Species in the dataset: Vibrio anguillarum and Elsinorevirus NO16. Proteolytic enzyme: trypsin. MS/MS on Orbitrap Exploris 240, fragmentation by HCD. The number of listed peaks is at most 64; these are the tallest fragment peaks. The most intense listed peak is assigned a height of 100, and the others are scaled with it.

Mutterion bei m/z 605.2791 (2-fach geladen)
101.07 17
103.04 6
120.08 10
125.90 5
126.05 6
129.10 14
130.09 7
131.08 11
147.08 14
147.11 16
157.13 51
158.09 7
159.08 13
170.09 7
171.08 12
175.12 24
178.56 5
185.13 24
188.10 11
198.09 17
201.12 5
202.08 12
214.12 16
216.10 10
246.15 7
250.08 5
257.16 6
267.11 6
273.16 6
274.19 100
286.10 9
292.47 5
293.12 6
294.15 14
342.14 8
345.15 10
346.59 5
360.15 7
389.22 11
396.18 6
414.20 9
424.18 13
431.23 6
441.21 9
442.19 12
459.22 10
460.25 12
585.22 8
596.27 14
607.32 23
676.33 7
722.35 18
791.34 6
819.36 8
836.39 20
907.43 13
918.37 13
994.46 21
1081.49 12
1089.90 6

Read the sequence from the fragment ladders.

The 2+ precursor at m/z 605.2791 corresponds to a neutral mass of 1208.544 Da.

y ladder (C-terminus first), start = water + proton (19.018):
y1 175.12: +156.10 = R
y2 274.19: +99.07 = V
y3 389.22: +115.03 = D
y4 460.25: +71.03 = A
y5 607.32: +147.07 = F
y6 722.35: +115.03 = D
y7 836.39: +114.04 = N
y8 907.43: +71.04 = A
y9 994.46: +87.03 = S
y10 1081.49: +87.03 = S
Whole peptide (MH+) minus the last y ion: 128.06 = Q

The match is the peptide QSSANDFADVR. Its calculated mass is 1208.542 Da.

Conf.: 99%
Ions assigned: 175.12: y1, 274.19: y2, 389.22: y3, 460.25: y4, 607.32: y5, 722.35: y6, 836.39: y7, 907.43: y8, 994.46: y9, 1081.49: y10, 216.10: b2, 158.09: y1-NH3, 257.16: y2-NH3, 819.36: y7-NH3, 198.09: b2-H2O, 286.10: b3-NH3, 585.22: b6-H2O, 101.07: a1, 188.10: a2, 596.27: precursor-H2O++, 131.08: internal SA-CO, 159.08: internal SA, 360.15: internal SSAN, 120.08: immonium F